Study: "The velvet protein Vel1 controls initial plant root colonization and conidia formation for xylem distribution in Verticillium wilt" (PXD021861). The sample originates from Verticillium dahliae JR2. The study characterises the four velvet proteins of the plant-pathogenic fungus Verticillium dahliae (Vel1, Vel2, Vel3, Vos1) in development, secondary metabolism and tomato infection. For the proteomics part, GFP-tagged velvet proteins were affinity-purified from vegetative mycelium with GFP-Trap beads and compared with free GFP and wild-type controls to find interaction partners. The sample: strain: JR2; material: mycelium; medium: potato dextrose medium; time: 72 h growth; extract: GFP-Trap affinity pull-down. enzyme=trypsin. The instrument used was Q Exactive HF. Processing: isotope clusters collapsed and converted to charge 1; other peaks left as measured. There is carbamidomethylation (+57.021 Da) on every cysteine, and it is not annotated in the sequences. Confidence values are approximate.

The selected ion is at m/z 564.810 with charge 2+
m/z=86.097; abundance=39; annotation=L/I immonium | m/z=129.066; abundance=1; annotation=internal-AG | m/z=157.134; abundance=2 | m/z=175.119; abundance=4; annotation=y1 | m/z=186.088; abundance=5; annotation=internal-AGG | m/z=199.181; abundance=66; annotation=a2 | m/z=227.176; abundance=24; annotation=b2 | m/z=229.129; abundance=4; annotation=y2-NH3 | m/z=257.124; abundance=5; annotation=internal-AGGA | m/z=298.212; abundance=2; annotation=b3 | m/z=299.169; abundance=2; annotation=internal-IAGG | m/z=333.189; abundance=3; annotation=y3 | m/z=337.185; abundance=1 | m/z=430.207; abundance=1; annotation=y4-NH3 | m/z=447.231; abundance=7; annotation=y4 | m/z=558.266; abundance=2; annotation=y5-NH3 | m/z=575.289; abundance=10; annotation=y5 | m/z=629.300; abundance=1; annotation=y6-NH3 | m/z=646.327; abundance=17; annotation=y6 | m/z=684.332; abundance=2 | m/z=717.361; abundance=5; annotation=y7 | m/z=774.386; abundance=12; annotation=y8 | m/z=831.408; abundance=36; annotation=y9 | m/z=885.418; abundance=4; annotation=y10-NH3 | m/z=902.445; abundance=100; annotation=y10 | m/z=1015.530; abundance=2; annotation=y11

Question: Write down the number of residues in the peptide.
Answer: Its length is 12 residues.

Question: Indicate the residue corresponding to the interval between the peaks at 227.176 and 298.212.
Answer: The observed gap, 71.036, agrees with the residue mass of alanine (A), 71.037.

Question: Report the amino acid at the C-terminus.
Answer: R = arginine.

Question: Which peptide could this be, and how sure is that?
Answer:
#1 LIAGGAAQNSAR, probability 99%

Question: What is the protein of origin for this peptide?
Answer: Adenosine kinase (BJF96_g1623, A0AA45AQI9), residues 60 to 71 (shared; other genes: 1).